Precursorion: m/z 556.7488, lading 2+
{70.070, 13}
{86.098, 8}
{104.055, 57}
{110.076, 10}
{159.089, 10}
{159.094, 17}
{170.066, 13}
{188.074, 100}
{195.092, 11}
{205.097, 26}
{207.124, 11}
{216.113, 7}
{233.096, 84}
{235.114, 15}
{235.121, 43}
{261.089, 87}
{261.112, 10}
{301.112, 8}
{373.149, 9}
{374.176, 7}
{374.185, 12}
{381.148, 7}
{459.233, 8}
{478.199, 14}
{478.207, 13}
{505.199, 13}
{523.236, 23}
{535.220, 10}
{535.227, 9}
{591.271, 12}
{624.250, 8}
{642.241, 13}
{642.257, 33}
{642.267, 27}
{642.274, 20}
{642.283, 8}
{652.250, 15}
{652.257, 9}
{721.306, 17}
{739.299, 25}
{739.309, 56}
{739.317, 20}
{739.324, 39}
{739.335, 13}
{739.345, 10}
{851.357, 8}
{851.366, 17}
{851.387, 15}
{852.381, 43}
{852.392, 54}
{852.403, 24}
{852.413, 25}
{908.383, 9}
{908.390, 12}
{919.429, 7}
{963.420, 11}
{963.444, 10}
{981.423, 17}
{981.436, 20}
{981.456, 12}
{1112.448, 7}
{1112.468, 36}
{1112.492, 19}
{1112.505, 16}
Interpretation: MELPHGGEGW - 99%
Mods: none | Molecular formula: C49H69N13O15S | Theoretical neutral mass: 1111.4757 Da | Mass error: +6.6 ppm | Share of listed intensity explained: 37% | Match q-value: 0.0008 | Neutral mass: 1111.483 Da | Order taken from the database: G6-E8
Peak assignments: 86.098 [immonium L/I]; 104.055 [immonium M]; 159.094 [immonium W]; 205.097 [y1]; 233.096 [a2]; 261.089 [b2]; 301.112 [internal-GGEG]; 373.149 [y3-H2O]; 374.176 [b3]; 381.148 [internal-HGGE]; 478.207 [internal-PHGGE]; 505.199 [y5]; 535.227 [internal-PHGGEG]; 624.250 [y6-H2O]; 642.267 [y6]; 721.306 [y7-H2O]; 739.317 [y7]; 851.366 [b8]; 852.403 [y8]; 908.390 [b9]; 963.420 [y9-H2O]; 981.436 [y9]

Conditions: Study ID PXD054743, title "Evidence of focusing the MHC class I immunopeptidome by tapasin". This sample is of Homo sapiens origin. Conditions of this sample: strain: LCL 721.220; material: B-lymphoblast cell line; genotype: HLA-B*44:02 with tapasin; extract: MHC class I immunoaffinity purified peptides, acid eluted; fraction: 8. A protease was not used on the sample before the peptides were measured. Spectra from TripleTOF 5600.